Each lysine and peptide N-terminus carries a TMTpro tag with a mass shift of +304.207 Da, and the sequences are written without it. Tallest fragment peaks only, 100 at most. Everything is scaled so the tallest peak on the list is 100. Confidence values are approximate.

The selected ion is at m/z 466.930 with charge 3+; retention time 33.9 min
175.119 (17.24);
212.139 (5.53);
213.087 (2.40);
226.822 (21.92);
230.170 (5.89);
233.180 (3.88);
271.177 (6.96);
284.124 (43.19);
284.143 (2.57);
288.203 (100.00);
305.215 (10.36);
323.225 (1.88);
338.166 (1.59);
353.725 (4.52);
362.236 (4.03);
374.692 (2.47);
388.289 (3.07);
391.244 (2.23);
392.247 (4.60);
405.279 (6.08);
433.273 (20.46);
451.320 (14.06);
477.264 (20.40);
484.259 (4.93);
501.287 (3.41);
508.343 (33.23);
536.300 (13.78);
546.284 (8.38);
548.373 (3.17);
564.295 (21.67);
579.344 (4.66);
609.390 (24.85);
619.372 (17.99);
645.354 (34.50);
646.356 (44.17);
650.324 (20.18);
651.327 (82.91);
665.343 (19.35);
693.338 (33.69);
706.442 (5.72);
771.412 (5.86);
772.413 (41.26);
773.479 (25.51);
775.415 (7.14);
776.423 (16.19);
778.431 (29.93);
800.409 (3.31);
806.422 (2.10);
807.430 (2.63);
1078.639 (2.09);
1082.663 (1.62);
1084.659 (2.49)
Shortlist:
* GDSEPTGK 99%
Modified residues: only the fixed ones
Share of listed intensity explained: 26%
Marked peaks: intact tag = 305.215 | y4^2 = 353.725 | b1 = 362.236 | y1 = 451.320 | b2 = 477.264 | y2 = 508.343 | a3 = 536.300 | b3-H2O = 546.284 | b3 = 564.295 | y3 = 609.390 | a4 = 665.343 | b4 = 693.338 | y4 = 706.442

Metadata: Digestion: trypsin. Acquisition was done on Orbitrap Fusion Lumos.